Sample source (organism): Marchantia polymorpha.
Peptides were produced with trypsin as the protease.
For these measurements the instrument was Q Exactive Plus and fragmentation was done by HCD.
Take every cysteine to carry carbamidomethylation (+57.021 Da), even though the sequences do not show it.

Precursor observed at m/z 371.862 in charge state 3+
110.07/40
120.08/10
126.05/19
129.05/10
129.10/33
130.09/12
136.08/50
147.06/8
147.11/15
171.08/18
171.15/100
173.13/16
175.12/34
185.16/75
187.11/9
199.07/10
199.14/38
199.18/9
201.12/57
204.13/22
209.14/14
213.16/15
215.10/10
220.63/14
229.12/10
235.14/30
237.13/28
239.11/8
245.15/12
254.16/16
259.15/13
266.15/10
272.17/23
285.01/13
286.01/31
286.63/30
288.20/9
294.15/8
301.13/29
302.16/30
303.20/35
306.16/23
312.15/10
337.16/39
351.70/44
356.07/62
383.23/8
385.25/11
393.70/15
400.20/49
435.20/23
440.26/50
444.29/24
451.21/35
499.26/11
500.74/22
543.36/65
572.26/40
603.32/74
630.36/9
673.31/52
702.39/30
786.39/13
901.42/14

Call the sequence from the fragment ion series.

The precursor at m/z 371.862 with charge 3+ has a neutral mass of 1112.564 Da.

y-ion series, C-terminus onward, starting at 19.018 (water plus a proton):
y1 175.12: +156.10 = R
y2 306.16: +131.04 = M
y3 435.20: +129.04 = E
y4 572.26: +137.06 = H
y5 673.31: +101.05 = T
y6 786.39: +113.08 = L/I
y7 901.42: +115.03 = D
Gap from the last y ion to MH+: 212.15 = a gap, perhaps L/I + V

Partial sequence: [gap 212.15]DLTHEMR. L stands for leucine or isoleucine, which have the same mass.

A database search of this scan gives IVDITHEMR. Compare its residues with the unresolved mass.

IV weighs 212.152, for the gap of 212.15.
Total: 1112.565 Da calculated, 1112.564 Da from the precursor.

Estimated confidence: very strong, 99%
Interpreted peaks:
a2: 185.16
y5: 673.31
y4: 572.26
H immonium: 110.07
y5^2+: 337.16
y7^2+: 451.21
y1: 175.12
y4^2+: 286.63
y2: 306.16
y3: 435.20
y8^2+: 500.74
b2: 213.16
y6^2+: 393.70
y7: 901.42
y6: 786.39